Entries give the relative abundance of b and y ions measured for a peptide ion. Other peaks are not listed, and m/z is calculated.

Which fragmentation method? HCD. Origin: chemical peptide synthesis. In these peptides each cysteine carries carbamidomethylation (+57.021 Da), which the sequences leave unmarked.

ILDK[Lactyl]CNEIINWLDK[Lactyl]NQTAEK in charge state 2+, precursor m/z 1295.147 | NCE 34
147.113	192 [y1]
227.175	556 [b2]
276.155	320 [y2]
342.202	244 [b3]
347.193	537 [y3]
448.240	762 [y4]
542.318	360 [b4]
576.299	532 [y5]
690.342	949 [y6]
890.458	999 [y7]
1005.485	722 [y8]
1118.569	619 [y9]
1304.648	346 [y10]
1418.691	755 [y11]
1531.775	359 [y12]
1644.859	202 [y13]

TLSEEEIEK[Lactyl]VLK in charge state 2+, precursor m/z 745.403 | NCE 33
147.113	397 [y1]
215.139	766 [b2]
260.197	195 [y2]
302.171	217 [b3]
359.265	181 [y3]
559.381	289 [y4]
688.424	385 [y5]
801.508	342 [y6]
930.551	379 [y7]
1059.593	522 [y8]
1188.636	218 [y9]
1275.668	999 [y10]

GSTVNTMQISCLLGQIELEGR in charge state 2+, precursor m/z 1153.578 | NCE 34
175.119	716 [y1]
232.140	687 [y2]
246.108	151 [b3]
361.183	286 [y3]
474.267	308 [y4]
603.310	341 [y5]
716.394	282 [y6]
901.474	999 [y8]
1014.558	471 [y9]
1127.642	219 [y10]
1287.673	228 [y11]
1374.705	998 [y12]
1487.789	372 [y13]
1615.847	412 [y14]

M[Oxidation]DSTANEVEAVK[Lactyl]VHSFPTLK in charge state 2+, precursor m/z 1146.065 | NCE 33
147.113	83 [y1]
260.197	167 [y2]
263.070	679 [b2]
350.102	185 [b3]
361.245	77 [y3]
451.149	121 [b4]
458.297	907 [y4]
522.186	120 [b5]
605.366	263 [y5]
636.229	96 [b6]
692.398	424 [y6]
763.932	40 [y13^2+]
765.272	317 [b7]
829.457	974 [y7]
864.340	77 [b8]
885.475	43 [y15^2+]
920.994	34 [y16^2+]
928.525	461 [y8]
993.383	68 [b9]
1015.034	51 [y18^2+]
1064.420	47 [b10]
1128.641	982 [y9]
1163.489	56 [b11]
1227.710	381 [y10]
1298.747	675 [y11]
1427.789	999 [y12]
1526.858	626 [y13]
1655.900	297 [y14]
1686.764	43 [b15]
1769.943	278 [y15]
1840.980	155 [y16]
1942.028	34 [y17]

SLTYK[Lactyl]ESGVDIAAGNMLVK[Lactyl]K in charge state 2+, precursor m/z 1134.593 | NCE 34
147.113	114 [y1]
201.123	251 [b2]
302.171	405 [b3]
347.229	999 [y2]
446.297	315 [y3]
465.234	198 [b4]
559.381	252 [y4]
665.350	79 [b5]
690.422	192 [y5]
861.486	215 [y7]
932.523	400 [y8]
1003.560	576 [y9]
1231.672	461 [y11]
1330.740	102 [y12]
1387.761	304 [y13]
1474.793	444 [y14]
1603.836	262 [y15]

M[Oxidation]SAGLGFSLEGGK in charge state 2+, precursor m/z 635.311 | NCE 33
147.113	999 [y1]
204.134	25 [y2]
235.075	106 [b2]
261.156	92 [y3]
306.112	48 [b3]
363.133	35 [b4]
390.198	146 [y4]
503.282	29 [y5]
590.314	70 [y6]
737.383	54 [y7]
794.404	161 [y8]
1066.487	40 [b11]

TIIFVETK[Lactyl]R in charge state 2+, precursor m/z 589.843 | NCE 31
175.119	230 [y1]
215.139	999 [b2]
328.223	256 [b3]
352.701	23 [y5^2+]
375.235	46 [y2]
426.235	19 [y6^2+]
475.292	31 [b4]
476.283	212 [y3]
482.777	21 [y7^2+]
574.360	8 [b5]
605.325	338 [y4]
703.403	10 [b6]
704.394	527 [y5]
804.450	3 [b7]
851.462	856 [y6]
964.546	732 [y7]
1004.566	2 [b8]
1077.630	4 [y8]

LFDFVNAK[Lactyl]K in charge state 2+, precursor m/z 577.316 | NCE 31
147.113	139 [y1]
261.160	227 [b2]
316.192	6 [y5^2+]
347.229	230 [y2]
376.187	269 [b3]
389.727	4 [y6^2+]
418.266	156 [y3]
523.255	22 [b4]
532.309	373 [y4]
622.324	10 [b5]
631.377	279 [y5]
778.446	310 [y6]
893.473	999 [y7]
1040.541	182 [y8]

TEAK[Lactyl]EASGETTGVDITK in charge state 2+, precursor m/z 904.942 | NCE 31
147.113	148 [y1]
231.098	999 [b2]
248.160	439 [y2]
302.135	289 [b3]
361.245	161 [y3]
476.271	460 [y4]
502.251	455 [b4]
575.340	46 [y5]
631.293	124 [b5]
632.361	222 [y6]
667.310	20 [b13^2+]
702.330	109 [b6]
733.409	243 [y7]
754.378	8 [y14^2+]
789.362	35 [b7]
789.896	38 [y15^2+]
834.457	218 [y8]
846.384	21 [b8]
963.499	59 [y9]
975.427	15 [b9]
1020.521	475 [y10]
1076.474	2 [b10]
1107.553	601 [y11]
1178.590	721 [y12]
1307.633	556 [y13]
1333.612	15 [b13]
1507.749	36 [y14]
1578.786	9 [y15]

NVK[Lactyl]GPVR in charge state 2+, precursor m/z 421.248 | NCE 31
175.119	151 [y1]
214.119	162 [b2]
274.187	6 [y2]
314.692	113 [y5^2+]
334.192	7 [b6^2+]
364.227	80 [y6^2+]
371.240	92 [y3]
414.235	98 [b3]
428.262	656 [y4]
471.256	7 [b4]
628.378	999 [y5]
667.377	2 [b6]
727.446	31 [y6]